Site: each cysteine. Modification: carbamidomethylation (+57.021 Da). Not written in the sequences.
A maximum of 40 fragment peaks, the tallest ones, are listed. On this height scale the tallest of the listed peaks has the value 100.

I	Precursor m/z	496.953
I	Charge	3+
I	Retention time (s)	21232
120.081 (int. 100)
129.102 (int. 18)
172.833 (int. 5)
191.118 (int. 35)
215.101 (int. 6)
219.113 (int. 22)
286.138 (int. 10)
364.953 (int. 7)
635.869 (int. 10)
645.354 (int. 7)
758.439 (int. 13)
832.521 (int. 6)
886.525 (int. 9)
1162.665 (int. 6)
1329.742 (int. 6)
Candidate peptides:
- FAVDAVKLEDIIR (prob. 0.90)
Modified residues: none | Formula: C68H113N17O20 | Theoretical neutral mass: 1487.8348 Da | Explained intensity: 81% | Cleavages seen: 4 of 12 | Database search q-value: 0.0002 | Source protein: Transaldolase (TRIADDRAFT_38460, B3SBL6)
Ion assignments: 645.35 y5, 758.44 y6, 886.53 y7, 635.87 y11(2+), 219.11 b2, 191.12 a2, 215.10 int. VD, 286.14 int. AVD, 120.08 imm(F)

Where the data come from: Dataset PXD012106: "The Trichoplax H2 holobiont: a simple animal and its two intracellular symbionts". Source organism: Trichoplax sp. H2. Sample conditions: material: whole animals. The peptides come from proteins digested with trypsin. Spectra from Q Exactive, fragmentation method HCD.